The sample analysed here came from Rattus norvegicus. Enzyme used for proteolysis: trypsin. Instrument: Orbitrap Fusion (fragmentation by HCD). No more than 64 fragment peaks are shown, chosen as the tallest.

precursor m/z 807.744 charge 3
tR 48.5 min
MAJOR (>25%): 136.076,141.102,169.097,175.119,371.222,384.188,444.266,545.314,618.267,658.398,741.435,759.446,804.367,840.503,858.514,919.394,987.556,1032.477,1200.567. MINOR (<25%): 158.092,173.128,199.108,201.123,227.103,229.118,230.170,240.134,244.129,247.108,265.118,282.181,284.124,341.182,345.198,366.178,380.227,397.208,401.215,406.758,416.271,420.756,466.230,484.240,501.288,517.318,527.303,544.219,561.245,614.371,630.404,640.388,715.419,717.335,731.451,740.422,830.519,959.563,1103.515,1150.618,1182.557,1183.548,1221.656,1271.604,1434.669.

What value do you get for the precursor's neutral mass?
That works out to 2420.210 Da: (m/z − 1.00728) × 3.

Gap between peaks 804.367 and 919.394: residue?
The spacing comes out at 115.027. That corresponds to aspartate (D), residue mass 115.027.

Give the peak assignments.
136.076: imm. Y; 141.102: internal-AP-28; 158.092: y1-17; 169.097: internal-AP; 173.128: internal-VT-28; 175.119: y1; 199.108: internal-PE-28; 201.123: internal-VT; 227.103: internal-PE; 229.118: internal-VE; 230.170: intact tag; 240.134: internal-APA; 244.129: internal-SVG; 282.181: internal-PAL; 345.198: b1; 384.188: y3-17; 397.208: internal-PALD; 401.215: y3; 416.271: a2; 444.266: b2; 484.240: internal-PALDS; 517.318: a3; 527.303: b3-18; 544.219: y4-17; 545.314: b3; 561.245: y4; 618.267: y5; 630.404: a4; 640.388: b4-18; 658.398: b4; 717.335: y6; 731.451: a5; 741.435: b5-18; 759.446: b5; 804.367: y7; 830.519: a6; 840.503: b6-18; 858.514: b6; 919.394: y8; 959.563: a7; 987.556: b7; 1032.477: y9; 1103.515: y10; 1150.618: b8; 1182.557: y11-18; 1183.548: y11-17; 1200.567: y11; 1221.656: b9; 1271.604: y12; 1434.669: y13

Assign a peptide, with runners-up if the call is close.
1. [TMT6plex]-DVTLTVEYAPALDSVGC[Carbamidomethyl]PER 99%

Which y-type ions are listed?
y1, y3, y4, y5, y6, y7, y8, y9, y10, y11, y12 and y13.